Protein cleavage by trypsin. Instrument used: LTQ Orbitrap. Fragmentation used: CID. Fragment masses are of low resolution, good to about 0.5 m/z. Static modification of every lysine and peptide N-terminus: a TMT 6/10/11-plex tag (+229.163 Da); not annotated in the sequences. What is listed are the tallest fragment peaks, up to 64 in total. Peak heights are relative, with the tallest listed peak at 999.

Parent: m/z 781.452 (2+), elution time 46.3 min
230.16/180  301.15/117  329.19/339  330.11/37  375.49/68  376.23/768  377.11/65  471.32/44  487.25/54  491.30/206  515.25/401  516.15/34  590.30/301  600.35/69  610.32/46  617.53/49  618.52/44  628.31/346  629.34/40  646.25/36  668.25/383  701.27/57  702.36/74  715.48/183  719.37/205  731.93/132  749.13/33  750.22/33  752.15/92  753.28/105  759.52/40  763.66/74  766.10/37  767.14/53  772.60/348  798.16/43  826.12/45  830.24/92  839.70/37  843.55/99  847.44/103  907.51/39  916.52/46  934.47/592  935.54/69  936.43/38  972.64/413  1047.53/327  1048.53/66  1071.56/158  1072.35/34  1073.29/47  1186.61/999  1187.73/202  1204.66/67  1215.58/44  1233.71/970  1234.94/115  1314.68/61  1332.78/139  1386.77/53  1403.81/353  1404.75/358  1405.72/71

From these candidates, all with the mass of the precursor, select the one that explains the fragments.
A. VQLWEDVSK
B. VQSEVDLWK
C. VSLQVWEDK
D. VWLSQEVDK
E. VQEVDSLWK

VWLSQEVDK (D).

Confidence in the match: secure, 99%
Assigned peaks: 301.15 -> a1; 329.19 -> b1; 376.23 -> y1; 377.11 -> y1 13C; 487.25 -> a2; 491.30 -> y2; 515.25 -> b2; 516.15 -> b2 13C; 590.30 -> y3; 600.35 -> a3; 610.32 -> b3-18; 617.53 -> y8^2+; 628.31 -> b3; 629.34 -> b3 13C; 701.27 -> y4-18; 702.36 -> y4-17; 715.48 -> b4; 719.37 -> y4; 772.60 -> precursor-18^2+; 843.55 -> b5; 847.44 -> y5; 916.52 -> y6-18; 934.47 -> y6; 935.54 -> y6 13C; 972.64 -> b6; 1047.53 -> y7; 1048.53 -> y7 13C; 1071.56 -> b7; 1186.61 -> b8; 1187.73 -> b8 13C; 1215.58 -> y8-18; 1233.71 -> y8